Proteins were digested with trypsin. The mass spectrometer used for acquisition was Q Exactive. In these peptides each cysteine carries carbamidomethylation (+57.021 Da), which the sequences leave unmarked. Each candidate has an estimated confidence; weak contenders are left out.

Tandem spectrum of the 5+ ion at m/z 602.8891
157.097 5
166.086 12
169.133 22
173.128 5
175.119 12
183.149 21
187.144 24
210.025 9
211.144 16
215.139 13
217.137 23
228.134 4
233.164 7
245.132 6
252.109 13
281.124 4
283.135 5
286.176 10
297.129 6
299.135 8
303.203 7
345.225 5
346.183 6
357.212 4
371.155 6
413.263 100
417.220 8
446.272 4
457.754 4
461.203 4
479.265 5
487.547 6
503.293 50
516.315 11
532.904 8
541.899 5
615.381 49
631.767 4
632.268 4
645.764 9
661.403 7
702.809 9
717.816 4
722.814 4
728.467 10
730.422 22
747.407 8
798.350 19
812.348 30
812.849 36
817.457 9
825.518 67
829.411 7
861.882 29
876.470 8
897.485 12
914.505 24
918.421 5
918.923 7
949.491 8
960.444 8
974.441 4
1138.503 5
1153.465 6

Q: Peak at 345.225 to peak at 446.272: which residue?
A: A gap of 101.047 fits threonine (T), residue mass 101.048.

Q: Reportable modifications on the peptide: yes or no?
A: Negative.

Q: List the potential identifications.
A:
1. HNHGFMWNEHLGYVLTCPSNLGTGLR | 0.99

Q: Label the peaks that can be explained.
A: {"175.119": "y1", "252.109": "b2", "281.124": "PSN-H2O internal", "297.129": "b5²⁺", "299.135": "PSN internal", "345.225": "y3", "371.155": "b3-H2O", "446.272": "y4", "457.754": "y9²⁺", "487.547": "b12³⁺", "503.293": "y5", "541.899": "b13³⁺", "645.764": "b10²⁺", "730.422": "y7", "812.348": "b13²⁺", "812.849": "b13²⁺ iso1", "817.457": "y8", "861.882": "b14²⁺", "897.485": "y9-NH3", "914.505": "y9", "918.421": "b15²⁺", "918.923": "b15²⁺ iso1", "1153.465": "b9"}